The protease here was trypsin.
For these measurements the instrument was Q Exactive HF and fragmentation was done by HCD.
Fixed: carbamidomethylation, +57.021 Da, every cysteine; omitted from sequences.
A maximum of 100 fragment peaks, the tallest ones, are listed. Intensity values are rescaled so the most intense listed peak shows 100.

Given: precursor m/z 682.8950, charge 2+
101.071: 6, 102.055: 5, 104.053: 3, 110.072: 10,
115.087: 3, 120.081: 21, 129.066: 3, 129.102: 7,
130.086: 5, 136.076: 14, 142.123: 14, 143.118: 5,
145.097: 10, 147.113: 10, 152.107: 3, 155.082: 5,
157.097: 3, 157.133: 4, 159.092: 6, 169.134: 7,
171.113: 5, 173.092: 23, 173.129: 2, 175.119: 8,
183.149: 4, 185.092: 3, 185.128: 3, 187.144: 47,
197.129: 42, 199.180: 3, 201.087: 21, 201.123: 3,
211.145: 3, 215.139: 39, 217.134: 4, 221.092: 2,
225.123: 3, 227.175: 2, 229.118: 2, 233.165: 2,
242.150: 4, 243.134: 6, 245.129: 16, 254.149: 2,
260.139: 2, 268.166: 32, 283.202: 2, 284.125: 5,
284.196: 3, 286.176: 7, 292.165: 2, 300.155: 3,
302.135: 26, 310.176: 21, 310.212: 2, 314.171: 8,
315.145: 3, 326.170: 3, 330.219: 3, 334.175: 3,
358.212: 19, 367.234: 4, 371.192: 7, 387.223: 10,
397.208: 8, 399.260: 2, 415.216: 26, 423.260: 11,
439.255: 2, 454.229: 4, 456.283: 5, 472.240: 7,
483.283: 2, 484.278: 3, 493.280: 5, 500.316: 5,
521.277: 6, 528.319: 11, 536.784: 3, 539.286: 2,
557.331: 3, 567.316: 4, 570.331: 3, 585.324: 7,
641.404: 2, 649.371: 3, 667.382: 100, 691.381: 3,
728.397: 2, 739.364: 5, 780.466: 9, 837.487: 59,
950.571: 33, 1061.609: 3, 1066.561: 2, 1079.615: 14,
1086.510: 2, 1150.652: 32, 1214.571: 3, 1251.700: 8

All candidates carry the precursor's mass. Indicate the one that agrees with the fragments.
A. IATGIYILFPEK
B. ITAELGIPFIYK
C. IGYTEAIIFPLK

Pick B, ITAELGIPFIYK. Matched ions (b and y): 6 for A, 15 for B and 4 for C.

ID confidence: almost certain, 99%
Fragment assignments: [(667.382, "y5"), (837.487, "y7"), (187.144, "a2"), (197.129, "b2-H2O"), (215.139, "b2"), (950.571, "y8"), (268.166, "b3-H2O"), (1150.652, "y10"), (302.135, "internal-TAE"), (415.216, "b4"), (173.092, "internal-TA"), (120.081, "Imm-F"), (201.087, "internal-AE"), (310.176, "y2"), (358.212, "internal-IPF"), (245.129, "internal-PF"), (1079.615, "y9"), (136.076, "Imm-Y"), (423.260, "y3"), (147.113, "y1"), (145.097, "internal-TA-CO"), (387.223, "a4"), (780.466, "y6"), (397.208, "b4-H2O"), (1251.700, "y11"), (314.171, "internal-AEL"), (129.102, "y1-H2O"), (286.176, "b3"), (371.192, "internal-AELG"), (585.324, "b6"), (521.277, "internal-PFIY"), (243.134, "internal-EL"), (143.118, "internal-LG-CO"), (171.113, "internal-LG"), (102.055, "Imm-E"), (130.086, "y1-NH3"), (284.125, "internal-TAE-H2O"), (155.082, "internal-TA-H2O"), (567.316, "b6-H2O"), (183.149, "internal-IP-CO"), (217.134, "internal-PF-CO"), (1061.609, "y9-H2O"), (300.155, "internal-ELG"), (557.331, "a6"), (570.331, "y4"), (211.145, "internal-IP"), (225.123, "internal-EL-H2O"), (284.196, "internal-LGI"), (292.165, "y2-H2O")]